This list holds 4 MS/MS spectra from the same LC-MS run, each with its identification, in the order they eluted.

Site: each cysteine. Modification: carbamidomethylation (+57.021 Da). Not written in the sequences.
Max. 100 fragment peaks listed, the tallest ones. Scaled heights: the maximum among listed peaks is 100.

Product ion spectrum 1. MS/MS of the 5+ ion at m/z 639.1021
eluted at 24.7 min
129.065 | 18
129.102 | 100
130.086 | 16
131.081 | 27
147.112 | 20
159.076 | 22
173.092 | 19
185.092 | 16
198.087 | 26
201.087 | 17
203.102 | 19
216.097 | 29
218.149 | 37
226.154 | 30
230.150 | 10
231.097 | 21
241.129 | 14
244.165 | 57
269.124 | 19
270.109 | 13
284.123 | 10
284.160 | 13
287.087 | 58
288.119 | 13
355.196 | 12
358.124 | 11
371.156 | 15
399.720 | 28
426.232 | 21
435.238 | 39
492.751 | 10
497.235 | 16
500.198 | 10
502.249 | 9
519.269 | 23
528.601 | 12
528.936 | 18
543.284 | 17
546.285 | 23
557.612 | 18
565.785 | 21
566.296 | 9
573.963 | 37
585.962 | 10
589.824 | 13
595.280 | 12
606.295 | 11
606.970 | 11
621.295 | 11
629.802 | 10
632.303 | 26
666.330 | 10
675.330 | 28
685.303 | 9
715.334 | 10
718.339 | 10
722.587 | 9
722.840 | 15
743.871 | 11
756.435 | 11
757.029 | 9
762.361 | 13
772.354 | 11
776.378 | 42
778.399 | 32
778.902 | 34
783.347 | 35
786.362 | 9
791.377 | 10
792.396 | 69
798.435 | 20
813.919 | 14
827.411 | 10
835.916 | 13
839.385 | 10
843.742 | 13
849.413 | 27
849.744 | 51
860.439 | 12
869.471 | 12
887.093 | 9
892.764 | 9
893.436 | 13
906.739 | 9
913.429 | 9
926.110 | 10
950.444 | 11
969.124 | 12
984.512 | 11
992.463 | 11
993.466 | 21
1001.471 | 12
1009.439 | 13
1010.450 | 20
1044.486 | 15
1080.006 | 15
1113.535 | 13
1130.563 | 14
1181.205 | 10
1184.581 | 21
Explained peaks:
129.065: b2+
129.102: y1-H2O+
130.086: y1-NH3+
147.112: y1+
198.087: b3-H2O+
216.097: b3+
226.154: y2-H2O+
244.165: y2+
269.124: b4-H2O+
270.109: int. SAE-H2O
284.123: int. DAP
288.119: int. SAE
355.196: y3-H2O+
399.720: y7++
426.232: y8-H2O++
435.238: y8++
492.751: y9++
502.249: y4+
528.601: y15+++
528.936: y15+++ isotope
557.612: y16+++
743.871: y14++
792.396: y15++
798.435: y7+
835.916: y16++
849.413: y25+++
849.744: y25+++ isotope
869.471: y8+
926.110: y27+++
950.444: y18++
969.124: y28+++
992.463: y19-NH3++
1044.486: y20++
1080.006: y21++
1113.535: y10+
1184.581: y11+
Rank 1: AGSAETESATKASTDNSPSSKAEDAPAKEEPK
Est. probability: 0.99
Formula: C129H211N37O57
Bond coverage: 19 of 31
Taxon: Homo sapiens

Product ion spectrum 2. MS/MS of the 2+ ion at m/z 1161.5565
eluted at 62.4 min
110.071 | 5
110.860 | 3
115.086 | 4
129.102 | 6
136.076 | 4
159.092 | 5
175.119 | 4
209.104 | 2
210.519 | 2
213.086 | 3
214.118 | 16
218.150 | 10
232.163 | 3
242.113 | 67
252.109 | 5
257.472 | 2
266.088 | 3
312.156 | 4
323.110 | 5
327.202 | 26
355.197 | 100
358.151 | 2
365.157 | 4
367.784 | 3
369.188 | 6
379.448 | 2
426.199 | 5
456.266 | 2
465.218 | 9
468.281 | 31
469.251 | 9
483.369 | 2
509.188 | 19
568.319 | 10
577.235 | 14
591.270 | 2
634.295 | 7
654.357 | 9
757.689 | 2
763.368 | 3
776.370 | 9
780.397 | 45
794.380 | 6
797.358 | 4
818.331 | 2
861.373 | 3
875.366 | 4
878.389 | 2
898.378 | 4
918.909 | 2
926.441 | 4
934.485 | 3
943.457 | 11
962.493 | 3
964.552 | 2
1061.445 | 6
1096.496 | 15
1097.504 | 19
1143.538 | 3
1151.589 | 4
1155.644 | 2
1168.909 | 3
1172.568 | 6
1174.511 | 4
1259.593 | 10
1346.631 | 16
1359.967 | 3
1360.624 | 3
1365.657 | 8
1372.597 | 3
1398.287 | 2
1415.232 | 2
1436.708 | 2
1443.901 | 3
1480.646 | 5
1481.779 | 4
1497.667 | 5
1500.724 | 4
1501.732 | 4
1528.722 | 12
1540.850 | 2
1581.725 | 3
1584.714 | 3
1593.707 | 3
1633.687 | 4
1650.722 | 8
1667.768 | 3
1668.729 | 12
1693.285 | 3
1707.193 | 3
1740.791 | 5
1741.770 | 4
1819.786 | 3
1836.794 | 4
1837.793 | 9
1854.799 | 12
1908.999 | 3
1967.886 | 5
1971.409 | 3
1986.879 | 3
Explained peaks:
110.071: Imm-H
129.102: y1-H2O+
136.076: Imm-Y
159.092: Imm-W
218.150: y2+
469.251: y4+
568.319: y5+
763.368: y7-NH3+
780.397: y7+
926.441: y8-NH3+
943.457: y8+
1172.568: y10+
1259.593: y11+
1346.631: y12+
Rank 1: (ac)-NVIIWGNHSSTQYPDVNHAK
Est. probability: 0.90
Formula: C103H152N30O32
Bond coverage: 8 of 19
Taxon: Homo sapiens

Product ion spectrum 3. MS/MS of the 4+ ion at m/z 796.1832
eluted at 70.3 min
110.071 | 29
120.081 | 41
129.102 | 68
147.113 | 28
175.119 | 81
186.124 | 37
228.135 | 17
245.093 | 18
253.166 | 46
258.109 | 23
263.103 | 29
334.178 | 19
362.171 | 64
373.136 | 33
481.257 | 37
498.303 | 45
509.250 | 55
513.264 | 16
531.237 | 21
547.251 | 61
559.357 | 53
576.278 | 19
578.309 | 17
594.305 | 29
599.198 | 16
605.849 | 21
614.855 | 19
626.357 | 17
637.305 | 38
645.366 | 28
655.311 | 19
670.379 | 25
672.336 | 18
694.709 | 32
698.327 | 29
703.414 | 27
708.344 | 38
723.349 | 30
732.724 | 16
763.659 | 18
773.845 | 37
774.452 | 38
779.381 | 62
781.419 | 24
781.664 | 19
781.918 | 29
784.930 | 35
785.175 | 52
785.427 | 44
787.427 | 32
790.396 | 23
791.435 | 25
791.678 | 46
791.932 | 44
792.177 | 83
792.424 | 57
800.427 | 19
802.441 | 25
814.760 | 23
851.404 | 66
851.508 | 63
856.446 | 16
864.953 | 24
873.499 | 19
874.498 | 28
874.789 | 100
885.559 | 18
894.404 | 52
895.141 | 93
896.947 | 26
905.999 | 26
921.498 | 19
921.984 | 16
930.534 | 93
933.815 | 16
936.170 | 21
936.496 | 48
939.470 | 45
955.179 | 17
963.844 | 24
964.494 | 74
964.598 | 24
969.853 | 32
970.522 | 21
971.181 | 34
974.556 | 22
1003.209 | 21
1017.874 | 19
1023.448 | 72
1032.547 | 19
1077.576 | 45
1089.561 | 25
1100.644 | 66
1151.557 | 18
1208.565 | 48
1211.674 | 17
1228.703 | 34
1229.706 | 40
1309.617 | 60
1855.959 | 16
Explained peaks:
175.119: y1+
253.166: b2-NH3+
498.303: b4+
559.357: y5+
626.357: b5+
670.379: b12++
785.427: y7-NH3+
791.435: b14++
791.678: parent-NH3++++
791.932: parent-NH3++++ isotope
792.177: parent-NH3++++ 2nd isotope
792.424: parent-NH3++++ 3rd isotope
800.427: y14++
802.441: y7+
814.760: y22+++
856.446: y8-NH3+
864.953: y15++
874.789: b23+++
895.141: y24+++
921.498: y16++
936.170: b25+++
969.853: b26+++
971.181: y26+++
1032.547: b18-NH3++
1089.561: b19-NH3++
Rank 1: LRLDQLTANSARLEVERDNLAQDLATVR isolated at M+1
Est. probability: 0.90
Formula: C133H230N44O46
Bond coverage: 12 of 27
Taxon: Homo sapiens

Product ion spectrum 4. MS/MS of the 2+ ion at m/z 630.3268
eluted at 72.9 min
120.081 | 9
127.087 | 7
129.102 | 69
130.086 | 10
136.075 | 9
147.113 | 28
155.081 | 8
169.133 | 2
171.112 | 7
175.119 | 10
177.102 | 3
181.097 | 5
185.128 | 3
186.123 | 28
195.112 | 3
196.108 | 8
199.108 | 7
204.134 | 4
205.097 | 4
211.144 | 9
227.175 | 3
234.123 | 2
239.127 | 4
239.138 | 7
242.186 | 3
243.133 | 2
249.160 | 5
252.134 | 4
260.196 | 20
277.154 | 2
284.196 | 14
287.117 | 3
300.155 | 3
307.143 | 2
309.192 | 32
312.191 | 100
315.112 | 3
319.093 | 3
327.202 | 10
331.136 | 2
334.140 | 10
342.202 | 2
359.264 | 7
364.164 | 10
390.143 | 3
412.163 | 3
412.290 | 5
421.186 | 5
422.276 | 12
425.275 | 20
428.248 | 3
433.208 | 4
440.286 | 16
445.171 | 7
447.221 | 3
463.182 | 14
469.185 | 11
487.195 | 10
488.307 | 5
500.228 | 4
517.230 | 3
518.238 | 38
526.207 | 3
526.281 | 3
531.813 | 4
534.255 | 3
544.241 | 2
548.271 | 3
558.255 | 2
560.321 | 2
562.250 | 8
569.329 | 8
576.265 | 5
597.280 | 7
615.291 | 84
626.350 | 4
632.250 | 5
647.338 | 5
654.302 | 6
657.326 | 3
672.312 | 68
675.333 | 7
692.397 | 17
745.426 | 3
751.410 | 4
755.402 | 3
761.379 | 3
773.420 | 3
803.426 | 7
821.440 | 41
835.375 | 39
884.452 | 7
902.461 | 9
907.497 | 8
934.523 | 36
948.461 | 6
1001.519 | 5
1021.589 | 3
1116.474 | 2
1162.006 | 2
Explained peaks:
127.087: int. GP-CO
129.102: y1-H2O+
130.086: y1-NH3+
136.075: Imm-Y
147.113: y1+
155.081: int. GP
171.112: a2+
181.097: b2-H2O+
186.123: y2-H2O+
195.112: int. PP
199.108: b2+
204.134: y2+
227.175: int. LL
249.160: int. LY-CO
252.134: int. GPP
277.154: int. LY
284.196: a3+
312.191: b3+
315.112: int. PGC
364.164: y3+
412.163: int. PPGC
421.186: y4+
425.275: b4+
469.185: int. PPGCG
518.238: y5+
615.291: y6+
672.312: y7+
835.375: y8+
948.461: y9+
Rank 1: (ac)-GVLLYGPPGCGK
Est. probability: 0.99
Formula: C57H90N14O16S
Bond coverage: 10 of 11
Taxon: Homo sapiens

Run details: This sample is of Homo sapiens origin. Experimental condition: clinical group: histologically normal; time: adult; material: frontal cortex; extract: basic reversed-phase peptide fractionation; method: basic reversed-phase fractionation, LTQ Orbitrap Elite; fraction: 02. The proteins were cleaved with trypsin. Acquired with HCD fragmentation.